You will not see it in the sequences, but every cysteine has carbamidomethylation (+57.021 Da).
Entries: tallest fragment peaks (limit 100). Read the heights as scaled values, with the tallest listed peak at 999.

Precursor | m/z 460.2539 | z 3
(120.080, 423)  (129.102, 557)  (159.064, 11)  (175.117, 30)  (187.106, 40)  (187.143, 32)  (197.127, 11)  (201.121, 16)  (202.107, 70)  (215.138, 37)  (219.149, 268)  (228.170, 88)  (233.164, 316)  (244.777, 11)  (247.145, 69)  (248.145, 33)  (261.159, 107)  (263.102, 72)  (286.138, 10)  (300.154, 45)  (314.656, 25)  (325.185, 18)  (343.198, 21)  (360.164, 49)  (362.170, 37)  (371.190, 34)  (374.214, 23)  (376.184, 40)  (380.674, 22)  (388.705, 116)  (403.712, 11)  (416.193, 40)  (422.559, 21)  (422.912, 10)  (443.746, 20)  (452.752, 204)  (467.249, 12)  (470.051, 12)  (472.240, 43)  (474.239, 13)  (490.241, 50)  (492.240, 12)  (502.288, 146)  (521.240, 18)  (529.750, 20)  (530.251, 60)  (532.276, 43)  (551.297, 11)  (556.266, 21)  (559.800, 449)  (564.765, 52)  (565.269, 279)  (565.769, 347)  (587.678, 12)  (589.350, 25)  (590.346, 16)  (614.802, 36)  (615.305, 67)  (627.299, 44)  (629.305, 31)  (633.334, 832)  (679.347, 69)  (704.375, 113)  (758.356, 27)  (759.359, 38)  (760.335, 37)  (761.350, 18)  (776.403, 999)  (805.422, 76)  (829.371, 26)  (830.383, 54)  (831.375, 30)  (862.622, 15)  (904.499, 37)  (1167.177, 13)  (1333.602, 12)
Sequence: IFDVKPFASAQR - 0.99
Elemental formula: C64H99N17O17 | Mass error: -0.4 ppm | Explained intensity: 57% | Backbone bonds with an ion: 8 of 11 | Observed mass: 1377.740 Da | Residues the ladder does not order: F7-S9, A10-Q11
Ions assigned: 120.080 Imm-F | 175.117 y1 | 228.170 internal-VK | 233.164 a2 | 261.159 b2 | 263.102 internal-FD | 343.198 internal-DVK | 362.170 internal-FDV | 374.214 y3 | 376.184 b3 | 388.705 y7++ | 422.559 y11+++ | 443.746 y8-H2O++ | 452.752 y8++ | 502.288 y9++ | 559.800 y10++ | 633.334 y11++ | 679.347 y6 | 776.403 y7 | 904.499 y8

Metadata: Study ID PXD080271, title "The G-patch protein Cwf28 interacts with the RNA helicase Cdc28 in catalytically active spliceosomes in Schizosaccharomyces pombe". Source species: Schizosaccharomyces pombe. The study asks which proteins associate with the essential fission yeast G-patch protein Cwf28, to place it within the spliceosome. Native Cwf28-containing complexes were isolated by tandem affinity purification from a TAP-tagged strain and identified by LC-MS/MS. Two biological replicates were each measured in technical duplicate, with no control pulldown. Sample conditions: strain: h- cwf28-TAP::KanMX4; genotype: Cwf28 C-terminally TAP-tagged; material: tandem affinity purification eluate from cells; treatment: bait: Cwf28-TAP; medium: YE + 5S, 32 °C; extract: tandem affinity purification, tryptic digest. The enzyme used for digestion was trypsin. Setup: LTQ Orbitrap Elite, HCD.